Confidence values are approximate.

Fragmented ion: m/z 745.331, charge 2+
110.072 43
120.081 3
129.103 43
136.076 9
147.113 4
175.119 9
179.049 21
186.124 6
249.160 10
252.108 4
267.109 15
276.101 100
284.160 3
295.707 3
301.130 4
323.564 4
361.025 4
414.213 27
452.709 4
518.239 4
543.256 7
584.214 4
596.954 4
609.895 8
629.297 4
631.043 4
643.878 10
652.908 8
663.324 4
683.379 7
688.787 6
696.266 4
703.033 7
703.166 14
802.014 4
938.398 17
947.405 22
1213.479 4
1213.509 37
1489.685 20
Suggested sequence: IYHEWNEGGKPC[Carbamidomethyl]
Match confidence: 0.99
Share of listed intensity explained: 61% | Cleavages seen: 7 of 11 | Protein's organism: Trypanosoma brucei | Measured neutral mass: 1488.647 Da | Termini: one end was not made by the enzyme | Order not shown by the fragments: W5-E7, G8-K10
Annotation: 179.049 [y1], 276.101 [y2], 518.239 [y5], 947.405 [y8], 1213.509 [y10], 688.787 [y11(2+)], 414.213 [b3], 543.256 [b4], 249.160 [a2], 186.124 [int GK], 267.109 [int HE], 301.130 [int YH], 110.072 [imm. H], 136.076 [imm. Y]

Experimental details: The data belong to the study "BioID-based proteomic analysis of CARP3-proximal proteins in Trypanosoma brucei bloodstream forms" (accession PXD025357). The sample under study is from Trypanosoma brucei. Recorded for this sample: material: cells; time: bloodstream form. The proteins had been digested by trypsin. The mass spectrometer was Q Exactive. Processing: isotope clusters collapsed and converted to charge 1; other peaks left as measured.